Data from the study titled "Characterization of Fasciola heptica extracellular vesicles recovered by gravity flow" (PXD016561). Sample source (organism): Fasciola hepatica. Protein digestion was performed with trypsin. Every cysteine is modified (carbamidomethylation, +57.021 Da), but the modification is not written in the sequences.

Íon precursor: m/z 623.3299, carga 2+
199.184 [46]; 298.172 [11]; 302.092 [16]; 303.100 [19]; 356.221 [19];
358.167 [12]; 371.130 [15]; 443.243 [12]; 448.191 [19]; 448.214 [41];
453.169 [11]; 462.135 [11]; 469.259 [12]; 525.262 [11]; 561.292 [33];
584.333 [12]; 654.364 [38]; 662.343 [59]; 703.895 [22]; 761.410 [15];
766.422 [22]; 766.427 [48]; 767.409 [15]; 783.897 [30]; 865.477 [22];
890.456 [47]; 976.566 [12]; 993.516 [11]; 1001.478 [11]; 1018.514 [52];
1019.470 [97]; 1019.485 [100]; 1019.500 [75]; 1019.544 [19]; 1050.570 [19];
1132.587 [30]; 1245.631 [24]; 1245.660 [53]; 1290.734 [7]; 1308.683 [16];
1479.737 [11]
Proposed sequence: LIEEVTIGEDK - firm
Modified residues: none; Formula: C54H92N12O21; Theoretical neutral mass: 1244.6500 Da; Precursor mass error: -3.8 ppm; Explained intensity: 36%; Backbone bonds with an ion: 6 of 10; Protein match: T-complex protein 1 subunit beta (D915_008327, A0A4E0QZF1); Precursor neutral mass: 1244.645 Da
Matched peaks:
a2 199.184
b3 356.221
internal EEV 358.167
y5 561.292
b5 584.333
y6 662.343
y7 761.410
y8 890.456
y9-H2O 1001.478
y9 1019.500
y10 1132.587
precursor 1245.660